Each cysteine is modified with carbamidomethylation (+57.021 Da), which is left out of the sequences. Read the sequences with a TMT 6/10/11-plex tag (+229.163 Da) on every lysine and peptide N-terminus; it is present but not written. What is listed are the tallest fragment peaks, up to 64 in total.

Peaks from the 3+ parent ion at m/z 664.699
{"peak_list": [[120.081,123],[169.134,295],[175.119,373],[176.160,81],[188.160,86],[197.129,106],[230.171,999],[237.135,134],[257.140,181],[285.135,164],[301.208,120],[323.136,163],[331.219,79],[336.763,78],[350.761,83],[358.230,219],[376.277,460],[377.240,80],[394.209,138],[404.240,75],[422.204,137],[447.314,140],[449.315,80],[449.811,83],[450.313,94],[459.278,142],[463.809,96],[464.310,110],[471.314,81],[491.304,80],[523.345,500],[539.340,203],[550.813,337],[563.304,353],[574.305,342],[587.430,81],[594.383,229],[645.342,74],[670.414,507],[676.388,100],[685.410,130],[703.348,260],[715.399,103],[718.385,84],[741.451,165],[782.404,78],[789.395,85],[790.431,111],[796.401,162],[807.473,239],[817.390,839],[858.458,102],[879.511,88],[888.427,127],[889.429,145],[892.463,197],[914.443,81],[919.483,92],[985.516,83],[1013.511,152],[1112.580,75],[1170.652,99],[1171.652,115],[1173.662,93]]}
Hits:
#1 FADLTDAASRNAELLR, probable, 90%
Modifications: only the fixed ones | Elemental formula: C83[13C]4H143N24[15N]O28 | Explained intensity: 24% | Backbone bonds with an ion: 6 of 15 | Source protein: Glial fibrillary acidic protein (Gfap, P03995) | Protein's organism: Mus musculus | Measured neutral mass: 1991.075 Da
Fragment assignments: 175.12 [y1], 550.81 [y10++], 377.24 [b1], 563.30 [b3], 676.39 [b4], 892.46 [b6], 796.40 [b13++], 120.08 [immonium F], 230.17 [tag ion]

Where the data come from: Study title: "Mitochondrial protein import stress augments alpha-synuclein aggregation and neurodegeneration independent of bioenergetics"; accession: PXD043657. The material is from Mus musculus. Recorded for this sample: material: spinal cord, Triton X-100 insoluble fraction; extract: 0.5% Triton X-100 insoluble fraction. Cleavage enzyme: trypsin. Measurements were performed with Orbitrap Fusion Lumos as the instrument.